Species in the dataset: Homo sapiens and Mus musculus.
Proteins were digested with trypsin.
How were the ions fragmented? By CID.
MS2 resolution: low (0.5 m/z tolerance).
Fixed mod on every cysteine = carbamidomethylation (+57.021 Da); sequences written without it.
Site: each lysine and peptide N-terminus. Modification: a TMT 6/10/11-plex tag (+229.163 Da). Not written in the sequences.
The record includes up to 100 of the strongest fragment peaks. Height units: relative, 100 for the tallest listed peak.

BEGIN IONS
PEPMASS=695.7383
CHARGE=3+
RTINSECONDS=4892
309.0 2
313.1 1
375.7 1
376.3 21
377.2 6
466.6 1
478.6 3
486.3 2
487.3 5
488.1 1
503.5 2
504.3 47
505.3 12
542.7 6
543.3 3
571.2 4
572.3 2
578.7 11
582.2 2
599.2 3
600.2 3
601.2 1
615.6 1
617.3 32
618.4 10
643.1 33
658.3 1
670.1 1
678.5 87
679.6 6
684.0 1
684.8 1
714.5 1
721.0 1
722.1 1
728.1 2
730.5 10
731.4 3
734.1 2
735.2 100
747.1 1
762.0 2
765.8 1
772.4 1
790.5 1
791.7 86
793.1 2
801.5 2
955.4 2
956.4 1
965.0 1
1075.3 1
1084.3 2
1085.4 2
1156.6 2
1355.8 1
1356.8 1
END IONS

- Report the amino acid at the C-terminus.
  K, lysine.

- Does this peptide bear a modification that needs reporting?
  No, there is none to report.

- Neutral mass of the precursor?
  2084.193 Da = 3 × (m/z − 1.00728).

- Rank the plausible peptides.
  VELPTWEAEAIIQK, almost certain, 99%

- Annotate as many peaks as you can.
  y1: 376.3
y1 M+1: 377.2
y2-H2O: 486.3
y2-NH3: 487.3
y2-NH3 M+1: 488.1
y2: 504.3
y2 M+1: 505.3
b7(2+): 542.7
b3: 571.2
b8(2+): 578.7
y3-H2O: 599.2
y3-NH3: 600.2
y3-NH3 M+1: 601.2
y3: 617.3
y3 M+1: 618.4
b9(2+): 643.1
b10(2+): 678.5
y4: 730.5
y4 M+1: 731.4
b11(2+): 735.2
b12(2+): 791.7
b6: 955.4
b6 M+1: 956.4

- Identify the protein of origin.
  Phosphatidylinositol 3,4,5-trisphosphate 5-phosphatase 1 (Inpp5d, Q9ES52, Mus musculus), residues 595 to 608.

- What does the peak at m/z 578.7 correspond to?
  m/z 578.7, ion b8(2+), the first 8 residues (VELPTWEA), charge 2+.